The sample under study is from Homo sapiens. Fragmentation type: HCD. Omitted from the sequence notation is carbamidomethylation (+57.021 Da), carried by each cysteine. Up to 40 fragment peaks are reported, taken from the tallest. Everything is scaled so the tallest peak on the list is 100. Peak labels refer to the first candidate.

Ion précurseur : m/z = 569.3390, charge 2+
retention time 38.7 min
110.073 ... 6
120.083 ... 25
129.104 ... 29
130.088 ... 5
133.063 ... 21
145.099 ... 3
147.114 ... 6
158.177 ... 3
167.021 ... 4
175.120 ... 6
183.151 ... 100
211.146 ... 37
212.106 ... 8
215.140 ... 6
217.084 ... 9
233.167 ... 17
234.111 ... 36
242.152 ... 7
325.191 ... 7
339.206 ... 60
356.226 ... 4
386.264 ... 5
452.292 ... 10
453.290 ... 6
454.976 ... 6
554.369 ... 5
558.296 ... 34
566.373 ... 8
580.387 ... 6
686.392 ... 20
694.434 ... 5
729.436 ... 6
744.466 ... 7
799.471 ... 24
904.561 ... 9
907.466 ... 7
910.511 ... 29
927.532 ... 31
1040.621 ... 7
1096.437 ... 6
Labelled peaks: 133.063 y1 +N | 234.111 y2 +T | 558.296 y5 +PNI | 686.392 y6 +K | 799.471 y7 +L | 927.532 y8 +Q | 1040.621 y9 +L | 211.146 b2 +PL | 339.206 b3 +Q | 452.292 b4 +L | 580.387 b5 +K | 904.561 b8 +PNI | 217.084 y2-17 | 910.511 y8-17 | 183.151 a2 | 212.106 int(PN) | 215.140 int(IT) | 242.152 int(LQ) | 325.191 int(PNI) | 453.290 int(LKPN)
Rank 1: PLQLKPNITN [99%]
Protein: Serine/threonine-protein kinase Sgk1 (SGK1, O00141)
Protein positions: 313-322
Observed mass: 1136.663 Da
Order not fixed by the main ion series: P6-I8